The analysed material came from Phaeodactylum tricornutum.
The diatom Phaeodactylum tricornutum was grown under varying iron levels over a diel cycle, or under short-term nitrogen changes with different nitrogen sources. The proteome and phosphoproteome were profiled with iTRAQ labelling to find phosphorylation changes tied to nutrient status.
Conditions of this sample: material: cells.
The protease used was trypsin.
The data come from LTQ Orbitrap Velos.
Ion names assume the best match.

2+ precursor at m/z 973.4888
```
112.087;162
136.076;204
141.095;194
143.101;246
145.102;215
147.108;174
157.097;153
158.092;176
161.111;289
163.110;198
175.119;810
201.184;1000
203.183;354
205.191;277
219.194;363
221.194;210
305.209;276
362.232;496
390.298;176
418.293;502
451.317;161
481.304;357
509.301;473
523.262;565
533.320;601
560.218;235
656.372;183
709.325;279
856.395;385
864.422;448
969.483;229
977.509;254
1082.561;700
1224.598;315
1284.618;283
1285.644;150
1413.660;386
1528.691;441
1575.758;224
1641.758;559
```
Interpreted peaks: 175.119: y1, 523.262: y5, 709.325: y7, 856.395: y8, 969.483: y9, 1082.561: y10, 1284.618: y12, 1413.660: y13, 1528.691: y14, 418.293: b1, 533.320: b2, 864.422: b5, 977.509: b6, 158.092: y1-NH3, 390.298: a1, 112.087: imm(R-NH3)
Top hit: [iTRAQ8plex]-LDESDLIFGEGSGFR, confident, 99%
Modified residues: an iTRAQ 8-plex tag on the N-terminus
Share of listed intensity explained: 47%
Bond coverage: 9 of 14
Residues the ladder does not order: S4-D5, G9-E10, G11-F14